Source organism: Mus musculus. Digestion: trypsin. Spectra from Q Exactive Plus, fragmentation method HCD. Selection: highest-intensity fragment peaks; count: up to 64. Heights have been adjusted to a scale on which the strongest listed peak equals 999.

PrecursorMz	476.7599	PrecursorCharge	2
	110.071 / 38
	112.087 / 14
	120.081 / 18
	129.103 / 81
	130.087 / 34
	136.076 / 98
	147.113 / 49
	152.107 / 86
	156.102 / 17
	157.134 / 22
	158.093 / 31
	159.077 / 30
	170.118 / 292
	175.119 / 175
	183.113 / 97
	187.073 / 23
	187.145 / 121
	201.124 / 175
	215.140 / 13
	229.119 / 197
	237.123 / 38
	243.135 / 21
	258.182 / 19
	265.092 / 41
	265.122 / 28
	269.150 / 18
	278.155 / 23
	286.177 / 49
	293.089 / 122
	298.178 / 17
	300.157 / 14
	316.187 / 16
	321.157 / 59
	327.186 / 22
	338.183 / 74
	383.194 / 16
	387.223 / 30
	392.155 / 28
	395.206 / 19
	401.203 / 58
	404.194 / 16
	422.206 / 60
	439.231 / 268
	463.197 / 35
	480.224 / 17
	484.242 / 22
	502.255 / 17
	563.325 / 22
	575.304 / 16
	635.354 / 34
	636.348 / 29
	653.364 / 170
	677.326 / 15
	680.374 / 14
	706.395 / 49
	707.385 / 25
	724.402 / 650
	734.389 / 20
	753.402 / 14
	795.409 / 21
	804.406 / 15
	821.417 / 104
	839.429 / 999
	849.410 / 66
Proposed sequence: IDAK(hib)TYR [very likely]
Modifications: hydroxyisobutyrylation on K4 | Elemental formula: C42H69N11O14 | Calculated monoisotopic mass: 951.5025 Da | Bond coverage: 6 of 6 | Protein: Glutathione S-transferase omega-1 (Gsto1, O09131) | Residues: 216-222 | Measured neutral mass: 951.505 Da
Labelled peaks: 175.119 -> y1, 338.183 -> y2, 439.231 -> y3, 653.364 -> y4, 327.186 -> y4^2, 724.402 -> y5, 839.429 -> y6, 229.119 -> b2, 300.157 -> b3, 158.093 -> y1-NH3, 321.157 -> y2-NH3, 422.206 -> y3-NH3, 635.354 -> y4-H2O, 706.395 -> y5-H2O, 821.417 -> y6-H2O, 201.124 -> a2, 159.077 -> int(DA-CO), 187.073 -> int(DA), 237.123 -> int(TY-CO), 258.182 -> int(AK(hib)-CO), 265.122 -> int(TY), 286.177 -> int(AK(hib)), 298.178 -> int(K(hib)T-H2O), 316.187 -> int(K(hib)T), 387.223 -> int(AK(hib)T), 401.203 -> int(DAK(hib)), 502.255 -> int(DAK(hib)T), 112.087 -> imm R-NH3, 136.076 -> imm Y